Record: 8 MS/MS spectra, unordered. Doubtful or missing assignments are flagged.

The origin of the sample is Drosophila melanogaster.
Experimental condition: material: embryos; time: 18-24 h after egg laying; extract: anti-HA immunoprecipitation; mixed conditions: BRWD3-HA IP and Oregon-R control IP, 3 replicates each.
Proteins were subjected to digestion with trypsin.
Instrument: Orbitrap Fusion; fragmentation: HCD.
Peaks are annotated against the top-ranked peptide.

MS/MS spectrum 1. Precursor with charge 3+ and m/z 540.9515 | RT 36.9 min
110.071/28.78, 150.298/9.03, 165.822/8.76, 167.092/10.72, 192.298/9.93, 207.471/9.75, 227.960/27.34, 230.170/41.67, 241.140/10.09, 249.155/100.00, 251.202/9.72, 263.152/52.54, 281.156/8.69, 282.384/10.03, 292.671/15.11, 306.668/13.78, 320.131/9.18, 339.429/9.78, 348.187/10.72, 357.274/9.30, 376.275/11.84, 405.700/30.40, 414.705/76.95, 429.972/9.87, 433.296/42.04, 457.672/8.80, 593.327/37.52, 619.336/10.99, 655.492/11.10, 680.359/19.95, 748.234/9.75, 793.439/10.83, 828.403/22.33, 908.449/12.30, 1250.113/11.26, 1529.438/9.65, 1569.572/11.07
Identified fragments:
110.071: immonium H
230.170: tag ion
263.152: b2^2
306.668: b3^2
348.187: b4-H2O^2
376.275: y1
405.700: b5-H2O^2
414.705: b5^2
433.296: y2
593.327: y3
680.359: y4
793.439: y5
828.403: b5
Top hit: (+229.16)-TH(+57.02)STDLSC(+57.02)GK(+229.16)
Probability correct: 0.75
Competing matches: another sequence or form (prob. 0.25)

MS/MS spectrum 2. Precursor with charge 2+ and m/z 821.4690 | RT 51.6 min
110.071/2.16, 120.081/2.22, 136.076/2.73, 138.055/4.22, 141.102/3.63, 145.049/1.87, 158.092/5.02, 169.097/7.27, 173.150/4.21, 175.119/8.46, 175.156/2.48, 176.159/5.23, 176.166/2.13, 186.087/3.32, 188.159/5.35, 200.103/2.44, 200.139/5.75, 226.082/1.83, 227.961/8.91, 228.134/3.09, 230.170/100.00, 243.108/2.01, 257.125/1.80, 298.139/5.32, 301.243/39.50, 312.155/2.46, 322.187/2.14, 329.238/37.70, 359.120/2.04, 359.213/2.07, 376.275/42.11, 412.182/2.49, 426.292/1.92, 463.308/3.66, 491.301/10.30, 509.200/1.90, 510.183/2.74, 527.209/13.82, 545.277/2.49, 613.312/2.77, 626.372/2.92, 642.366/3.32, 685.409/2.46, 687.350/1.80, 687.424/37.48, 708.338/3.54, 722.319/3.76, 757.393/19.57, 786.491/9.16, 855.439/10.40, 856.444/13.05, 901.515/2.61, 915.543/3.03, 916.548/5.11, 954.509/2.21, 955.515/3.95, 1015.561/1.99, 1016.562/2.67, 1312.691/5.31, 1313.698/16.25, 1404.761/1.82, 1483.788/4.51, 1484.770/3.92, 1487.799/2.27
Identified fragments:
230.170: tag ion
298.139: int(PAE)
301.243: a1
312.155: int(DVP)
329.238: b1
359.120: int(END)
376.275: y1
412.182: int(PAEN)
426.292: b2
491.301: y2
527.209: int(PAEND)
626.372: b4
687.424: y4
786.491: y5
855.439: b6
856.444: b6 M+1
901.515: y6
954.509: b7
955.515: b7 M+1
1015.561: y7
1016.562: y7 M+1
1312.691: y10
1313.698: y10 M+1
Top hit: (+229.16)-VPAENDVPVDK(+229.16) selected as M+1
Probability correct: 0.99
Competing matches: nothing close
Mods: a TMT 6/10/11-plex tag on the N-terminus and a TMT 6/10/11-plex tag on K11
Chemical formula: C67[13C]8H123N15[15N]2O23
Bonds covered: 8 of 10

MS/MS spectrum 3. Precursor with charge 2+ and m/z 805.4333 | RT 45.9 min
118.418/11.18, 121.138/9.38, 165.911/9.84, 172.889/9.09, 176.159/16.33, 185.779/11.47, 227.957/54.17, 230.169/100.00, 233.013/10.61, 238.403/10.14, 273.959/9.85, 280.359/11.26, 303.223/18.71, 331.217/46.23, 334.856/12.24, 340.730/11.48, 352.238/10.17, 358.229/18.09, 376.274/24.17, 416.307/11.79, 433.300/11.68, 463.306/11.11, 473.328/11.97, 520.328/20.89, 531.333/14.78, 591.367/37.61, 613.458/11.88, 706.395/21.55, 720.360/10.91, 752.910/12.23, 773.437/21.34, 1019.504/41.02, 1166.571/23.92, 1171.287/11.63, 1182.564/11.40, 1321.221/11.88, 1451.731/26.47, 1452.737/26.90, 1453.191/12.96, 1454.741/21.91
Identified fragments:
230.169: tag ion
303.223: a1
331.217: b1
376.274: y1
416.307: a2
463.306: y2
520.328: y3
531.333: b3
591.367: y4
706.395: y5
773.437: b5
1019.504: b7
1166.571: y9
Top hit: (+229.16)-TISQNMDAGSK(+229.16)
Probability correct: 0.99
Competing matches: nothing close
Mods: a TMT 6/10/11-plex tag on the N-terminus and a TMT 6/10/11-plex tag on K11
Chemical formula: C61[13C]8H118N16[15N]2O23S
Bonds covered: 9 of 10

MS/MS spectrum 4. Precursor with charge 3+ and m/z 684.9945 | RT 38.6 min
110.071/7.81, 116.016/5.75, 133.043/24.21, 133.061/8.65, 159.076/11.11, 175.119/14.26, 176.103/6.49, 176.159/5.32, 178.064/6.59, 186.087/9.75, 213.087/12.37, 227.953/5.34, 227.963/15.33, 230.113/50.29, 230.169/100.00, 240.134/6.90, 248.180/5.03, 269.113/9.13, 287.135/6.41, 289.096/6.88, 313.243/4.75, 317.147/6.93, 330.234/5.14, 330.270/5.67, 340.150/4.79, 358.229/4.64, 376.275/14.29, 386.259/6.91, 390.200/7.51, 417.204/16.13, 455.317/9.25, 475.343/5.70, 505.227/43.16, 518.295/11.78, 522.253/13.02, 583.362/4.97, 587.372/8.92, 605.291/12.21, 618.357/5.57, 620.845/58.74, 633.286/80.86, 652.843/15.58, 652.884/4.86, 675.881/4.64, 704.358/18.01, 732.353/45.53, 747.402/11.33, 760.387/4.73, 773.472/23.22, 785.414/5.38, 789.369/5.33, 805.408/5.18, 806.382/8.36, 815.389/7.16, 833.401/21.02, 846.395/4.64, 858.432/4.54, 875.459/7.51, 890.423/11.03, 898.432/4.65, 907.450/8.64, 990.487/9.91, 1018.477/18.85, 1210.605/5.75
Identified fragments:
133.043: immonium C(cam)
133.061: y1
213.087: y2-NH3
230.113: y2
230.169: tag ion
287.135: int(TGQ)
390.200: b1
505.227: b2
587.372: y3
605.291: a3
633.286: b3
704.358: a4
732.353: b4
747.402: y4
805.408: a5
806.382: int(C(+57.02)QC(+57.02)K(+229.16))
815.389: b5-H2O
833.401: b5
858.432: y5-NH3
875.459: y5
890.423: b6
990.487: a7
1018.477: b7
Top hit: (+229.16)-C(+57.02)DQVTGQC(+57.02)QC(+57.02)K(+229.16)PN
Probability correct: 0.99
Competing matches: nothing close
Mods: a TMT 6/10/11-plex tag on the N-terminus, carbamidomethylation on C1, carbamidomethylation on C8, carbamidomethylation on C10 and a TMT 6/10/11-plex tag on K11
Chemical formula: C76[13C]8H139N23[15N]2O28S3
Bonds covered: 12 of 12

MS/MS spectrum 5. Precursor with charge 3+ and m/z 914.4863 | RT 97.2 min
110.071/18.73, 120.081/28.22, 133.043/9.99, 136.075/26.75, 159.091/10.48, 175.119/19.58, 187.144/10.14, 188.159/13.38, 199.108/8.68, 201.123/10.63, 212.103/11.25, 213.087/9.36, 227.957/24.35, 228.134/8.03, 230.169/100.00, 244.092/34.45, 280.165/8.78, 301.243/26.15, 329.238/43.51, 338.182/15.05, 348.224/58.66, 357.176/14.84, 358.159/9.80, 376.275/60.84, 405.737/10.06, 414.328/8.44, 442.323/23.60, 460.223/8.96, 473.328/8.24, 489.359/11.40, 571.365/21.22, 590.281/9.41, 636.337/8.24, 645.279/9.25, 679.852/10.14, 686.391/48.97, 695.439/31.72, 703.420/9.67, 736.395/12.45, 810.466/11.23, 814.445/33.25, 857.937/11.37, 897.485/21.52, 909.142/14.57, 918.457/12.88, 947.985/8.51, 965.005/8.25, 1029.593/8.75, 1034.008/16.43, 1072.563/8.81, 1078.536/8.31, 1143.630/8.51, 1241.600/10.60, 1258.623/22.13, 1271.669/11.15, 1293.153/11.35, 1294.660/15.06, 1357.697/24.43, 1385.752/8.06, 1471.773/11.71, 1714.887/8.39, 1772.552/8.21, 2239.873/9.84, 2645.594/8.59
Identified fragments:
120.081: immonium F
136.075: immonium Y
228.134: int(IN)
230.169: tag ion
244.092: int(DQ)
301.243: a1
329.238: b1
348.224: y3^2
357.176: int(INE)
358.159: int(IED)
376.275: y1
405.737: y4^2
414.328: a2
442.323: b2
571.365: b3
686.391: b4
695.439: y3
810.466: y4
814.445: b5
897.485: b6-H2O
1072.563: y6
1241.600: y8-NH3
1258.623: y8
1271.669: b9
1357.697: y9
Top hit: (+229.16)-VIEDQTINEIVGEFDDYRK(+229.16)
Probability correct: 0.99
Competing matches: nothing close
Mods: a TMT 6/10/11-plex tag on the N-terminus and a TMT 6/10/11-plex tag on K19
Chemical formula: C116[13C]8H195N27[15N]2O40
Bonds covered: 12 of 18

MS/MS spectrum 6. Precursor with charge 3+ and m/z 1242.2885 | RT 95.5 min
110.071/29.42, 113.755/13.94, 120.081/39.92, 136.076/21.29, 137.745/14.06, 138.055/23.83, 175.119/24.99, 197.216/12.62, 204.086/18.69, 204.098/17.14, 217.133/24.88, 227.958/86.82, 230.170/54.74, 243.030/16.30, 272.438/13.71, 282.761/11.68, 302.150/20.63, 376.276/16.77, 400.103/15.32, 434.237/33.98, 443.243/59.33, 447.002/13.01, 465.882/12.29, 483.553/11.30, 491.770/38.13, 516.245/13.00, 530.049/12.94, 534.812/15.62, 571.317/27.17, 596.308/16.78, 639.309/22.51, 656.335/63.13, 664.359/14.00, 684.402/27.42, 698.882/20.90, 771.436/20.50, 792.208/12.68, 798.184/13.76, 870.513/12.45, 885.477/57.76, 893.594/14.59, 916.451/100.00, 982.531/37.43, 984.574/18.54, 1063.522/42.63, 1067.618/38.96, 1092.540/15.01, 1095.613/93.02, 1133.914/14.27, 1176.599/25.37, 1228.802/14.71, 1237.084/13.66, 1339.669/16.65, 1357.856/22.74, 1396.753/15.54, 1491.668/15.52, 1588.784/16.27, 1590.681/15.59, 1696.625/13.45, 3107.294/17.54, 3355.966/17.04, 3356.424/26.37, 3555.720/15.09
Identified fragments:
110.071: immonium H
120.081: immonium F
136.076: immonium Y
175.119: y1
230.170: tag ion
302.150: int(PFG)
434.237: b6-H2O^2
443.243: b6^2
491.770: b7^2
516.245: int(PFGVD)
571.317: b3
639.309: y6-NH3
656.335: y6
684.402: b4
698.882: b11^2
771.436: b5
885.477: b6
916.451: y8
982.531: b7
1063.522: y9
1067.618: a8
1095.613: b8
1176.599: y10
1339.669: y11
1396.753: b11
Top hit: (+229.16)-FGHLSNPLPFGVDASLSDDSVYLFPYPPEASR selected as M+1
Probability correct: 0.90
Competing matches: nothing close
Mods: a TMT 6/10/11-plex tag on the N-terminus
Chemical formula: C170[13C]4H252N39[15N]O51
Bonds covered: 13 of 31

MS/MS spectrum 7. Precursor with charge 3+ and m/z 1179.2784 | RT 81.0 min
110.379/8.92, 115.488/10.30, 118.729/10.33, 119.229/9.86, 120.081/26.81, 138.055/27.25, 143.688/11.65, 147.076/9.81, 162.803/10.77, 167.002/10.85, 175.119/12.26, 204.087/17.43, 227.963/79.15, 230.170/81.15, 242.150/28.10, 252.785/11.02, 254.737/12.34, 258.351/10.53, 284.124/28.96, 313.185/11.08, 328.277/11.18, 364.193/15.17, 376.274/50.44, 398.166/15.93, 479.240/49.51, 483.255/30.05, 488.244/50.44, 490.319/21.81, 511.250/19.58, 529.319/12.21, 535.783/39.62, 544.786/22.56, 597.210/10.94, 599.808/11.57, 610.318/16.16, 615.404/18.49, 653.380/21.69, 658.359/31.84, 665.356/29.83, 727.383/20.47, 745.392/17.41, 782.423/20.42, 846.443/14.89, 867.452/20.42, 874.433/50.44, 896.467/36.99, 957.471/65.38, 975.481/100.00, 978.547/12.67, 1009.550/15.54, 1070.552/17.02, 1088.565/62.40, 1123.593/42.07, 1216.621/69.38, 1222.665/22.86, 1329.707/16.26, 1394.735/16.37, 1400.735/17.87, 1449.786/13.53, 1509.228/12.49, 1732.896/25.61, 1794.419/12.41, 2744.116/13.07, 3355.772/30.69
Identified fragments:
230.170: tag ion
242.150: int(LQ)
284.124: int(EPG)
313.185: int(QLA)
376.274: y1
398.166: int(PGEGG)
490.319: y2
511.250: int(PGEGGI)
529.319: b3
653.380: y3
658.359: b4
727.383: b5-H2O
745.392: b5
782.423: y4
846.443: a6
874.433: b6
896.467: y5
957.471: b7-H2O
975.481: b7
1009.550: y6
1070.552: b8-H2O
1088.565: b8
1123.593: y7
1216.621: b9
1222.665: y8
1329.707: b10
1400.735: b11
1449.786: y11
1732.896: y14
Top hit: (+229.16)-AVEESETLQLAVSSEPGEGGIVNLNEYNK(+229.16) selected as M+1
Probability correct: 0.99
Competing matches: nothing close
Mods: a TMT 6/10/11-plex tag on the N-terminus and a TMT 6/10/11-plex tag on K29
Chemical formula: C147[13C]8H250N36[15N]2O55
Bonds covered: 19 of 28

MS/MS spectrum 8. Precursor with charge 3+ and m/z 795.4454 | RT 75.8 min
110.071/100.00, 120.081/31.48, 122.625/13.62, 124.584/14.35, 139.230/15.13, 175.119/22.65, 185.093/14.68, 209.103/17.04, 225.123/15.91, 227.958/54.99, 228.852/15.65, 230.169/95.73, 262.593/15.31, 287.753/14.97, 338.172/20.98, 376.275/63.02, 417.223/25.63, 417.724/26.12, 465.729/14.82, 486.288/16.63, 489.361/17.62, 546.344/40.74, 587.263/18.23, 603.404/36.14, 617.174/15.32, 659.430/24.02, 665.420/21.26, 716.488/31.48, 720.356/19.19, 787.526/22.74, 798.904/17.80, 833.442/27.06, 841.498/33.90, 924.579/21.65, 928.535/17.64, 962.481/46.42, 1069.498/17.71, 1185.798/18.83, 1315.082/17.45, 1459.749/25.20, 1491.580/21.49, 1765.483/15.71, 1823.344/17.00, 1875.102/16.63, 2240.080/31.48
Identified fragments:
110.071: immonium H
230.169: tag ion
376.275: y1
486.288: b2
489.361: y2
603.404: y3
716.488: y4
787.526: y5
798.904: b12^2
841.498: b5
924.579: y6
928.535: b6
1459.749: b11
Top hit: (+229.16)-QQLIESVSESEHALNLK(+229.16) selected as M+1
Probability correct: 0.99
Competing matches: nothing close
Mods: a TMT 6/10/11-plex tag on the N-terminus and a TMT 6/10/11-plex tag on K17
Chemical formula: C98[13C]8H177N25[15N]2O34
Bonds covered: 9 of 16